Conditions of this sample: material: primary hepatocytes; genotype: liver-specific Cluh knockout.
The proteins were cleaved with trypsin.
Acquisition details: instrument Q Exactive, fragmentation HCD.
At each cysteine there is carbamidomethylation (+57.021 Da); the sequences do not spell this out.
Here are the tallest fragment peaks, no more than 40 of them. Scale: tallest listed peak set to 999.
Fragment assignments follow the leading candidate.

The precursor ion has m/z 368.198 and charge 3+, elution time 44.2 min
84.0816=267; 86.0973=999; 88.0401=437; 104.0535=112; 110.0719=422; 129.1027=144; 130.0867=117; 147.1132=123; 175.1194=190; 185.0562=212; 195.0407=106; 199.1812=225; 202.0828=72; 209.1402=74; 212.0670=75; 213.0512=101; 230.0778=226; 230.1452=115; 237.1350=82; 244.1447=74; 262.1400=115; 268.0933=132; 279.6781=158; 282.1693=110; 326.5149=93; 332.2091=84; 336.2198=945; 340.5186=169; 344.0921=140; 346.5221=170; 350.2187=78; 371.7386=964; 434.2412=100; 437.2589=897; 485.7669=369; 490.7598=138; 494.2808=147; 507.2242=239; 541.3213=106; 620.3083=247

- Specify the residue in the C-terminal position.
  R (arginine).

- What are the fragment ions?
  175.1194 (y1), 279.6781 (y4 2+), 336.2198 (y5 2+), 371.7386 (y6 2+), 437.2589 (y7 2+), 494.2808 (y8 2+), 230.0778 (b2), 541.3213 (y4-NH3), 485.7669 (y8-NH3 2+), 212.0670 (b2-H2O), 213.0512 (b2-NH3), 344.0921 (b3-NH3), 88.0401 (a1), 202.0828 (a2), 86.0973 (imm(L/I)), 104.0535 (imm(M))

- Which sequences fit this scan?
  DNMALQRVR, firm, 99%

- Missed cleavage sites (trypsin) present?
  After R7; 1 in total.

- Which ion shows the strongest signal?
  m/z 86.0973 is labelled imm(L/I), which refers to the immonium ion of leucine or isoleucine.